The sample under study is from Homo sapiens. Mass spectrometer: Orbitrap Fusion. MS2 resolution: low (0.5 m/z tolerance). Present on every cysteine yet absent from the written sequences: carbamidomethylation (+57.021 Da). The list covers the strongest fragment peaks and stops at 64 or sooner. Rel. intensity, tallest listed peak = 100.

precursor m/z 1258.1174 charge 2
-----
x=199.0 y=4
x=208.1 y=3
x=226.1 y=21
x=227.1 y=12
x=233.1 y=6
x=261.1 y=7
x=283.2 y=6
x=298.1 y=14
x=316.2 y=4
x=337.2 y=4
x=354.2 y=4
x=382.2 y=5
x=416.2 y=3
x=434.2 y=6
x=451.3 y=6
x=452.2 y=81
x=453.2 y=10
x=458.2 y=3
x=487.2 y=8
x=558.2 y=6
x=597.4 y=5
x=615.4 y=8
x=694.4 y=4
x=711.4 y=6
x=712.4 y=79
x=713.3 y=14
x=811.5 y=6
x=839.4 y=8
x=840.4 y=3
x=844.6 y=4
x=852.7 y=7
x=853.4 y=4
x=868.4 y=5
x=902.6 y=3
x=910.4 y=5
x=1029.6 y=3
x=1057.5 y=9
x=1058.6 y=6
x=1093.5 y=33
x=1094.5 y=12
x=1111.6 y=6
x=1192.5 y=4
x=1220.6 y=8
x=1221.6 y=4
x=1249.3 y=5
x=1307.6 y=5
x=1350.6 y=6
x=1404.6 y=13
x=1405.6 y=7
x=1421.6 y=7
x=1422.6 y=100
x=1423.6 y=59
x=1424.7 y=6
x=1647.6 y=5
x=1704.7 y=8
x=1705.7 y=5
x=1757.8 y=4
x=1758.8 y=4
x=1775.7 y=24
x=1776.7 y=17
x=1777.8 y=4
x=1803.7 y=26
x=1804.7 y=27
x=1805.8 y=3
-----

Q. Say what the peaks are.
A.
b(12): 1422.6
y(4): 452.2
y(6): 712.4
b(12) isotope: 1423.6
y(10): 1093.5
b(16) isotope: 1804.7
b(16): 1803.7
a(16): 1775.7
y(2): 226.1
y(6) isotope: 713.3
b(12)-H2O: 1404.6
y(10) isotope: 1094.5
y(4) isotope: 453.2
b(9): 1057.5
b(15): 1704.7
b(10): 1220.6
b(7): 839.4
y(5): 615.4
b(9) isotope: 1058.6
y(4)-H2O: 434.2
b(4)-NH3: 451.3
prec-H2O 2+: 1249.3
y(8): 868.4
b(8): 910.4
b(15) isotope: 1705.7
b(14): 1647.6
b(11): 1307.6
b(10) isotope: 1221.6
y(3)-H2O: 337.2
y(6)-H2O: 694.4
a(10): 1192.5
y(2)-H2O: 208.1
a(9): 1029.6
b(7) isotope: 840.4

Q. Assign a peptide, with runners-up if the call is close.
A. R[Label:13C(6)15N(4)]GPFELEAFYSDPQGVPYPEAK[Label:13C(6)15N(2)]
P(correct): 99%

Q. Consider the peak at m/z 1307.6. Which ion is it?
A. m/z 1307.6 represents b(11), namely the first 11 residues (RGPFELEAFYS), charge 1+.

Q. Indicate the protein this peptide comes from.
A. Heat shock protein 105 kDa (HSPH1, Q92598), residues 437 to 458.